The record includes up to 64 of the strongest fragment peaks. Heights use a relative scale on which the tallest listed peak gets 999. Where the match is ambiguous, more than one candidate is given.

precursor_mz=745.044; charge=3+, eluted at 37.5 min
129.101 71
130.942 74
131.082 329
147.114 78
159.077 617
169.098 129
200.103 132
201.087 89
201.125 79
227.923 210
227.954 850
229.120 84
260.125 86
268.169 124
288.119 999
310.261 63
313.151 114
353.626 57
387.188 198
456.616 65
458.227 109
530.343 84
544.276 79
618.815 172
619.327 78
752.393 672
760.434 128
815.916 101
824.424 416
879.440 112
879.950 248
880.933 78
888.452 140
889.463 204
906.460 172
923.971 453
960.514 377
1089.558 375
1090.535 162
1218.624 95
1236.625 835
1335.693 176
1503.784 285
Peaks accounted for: 129.101 y1-H2O, 131.082 a2, 147.114 y1, 159.077 b2, 169.098 int. PA, 200.103 int. AQ, 201.087 int. AE, 201.125 int. EV-CO, 229.120 int. EV, 260.125 a3, 268.169 int. PAV, 288.119 b3, 313.151 int. GSPA, 387.188 b4, 458.227 b5, 530.343 y5, 544.276 int. PAVFE, 618.815 y11^2+, 752.393 y14^2+, 760.434 y7, 815.916 y16-NH3^2+, 824.424 y16^2+, 879.440 y17-H2O^2+, 888.452 y17^2+, 923.971 y18^2+, 960.514 y9, 1089.558 y10, 1218.624 y11-H2O, 1236.625 y11, 1335.693 y12, 1503.784 y14
Suggested sequence: SAEVAQGSPAVFEAETERAGVK
Reliability: almost certain, 99%
Alternative assignments: none in contention
Formula: C95H153N27O35; Calculated monoisotopic mass: 2232.1022 Da; Backbone bonds with an ion: 13 of 21

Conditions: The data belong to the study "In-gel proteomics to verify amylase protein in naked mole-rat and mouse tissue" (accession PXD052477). The study covers Mus musculus and Heterocephalus glaber. Sample details: extract: in-gel tryptic digest. Digestion of the proteins employed trypsin. How were the spectra acquired? On Orbitrap Exploris 480, using HCD.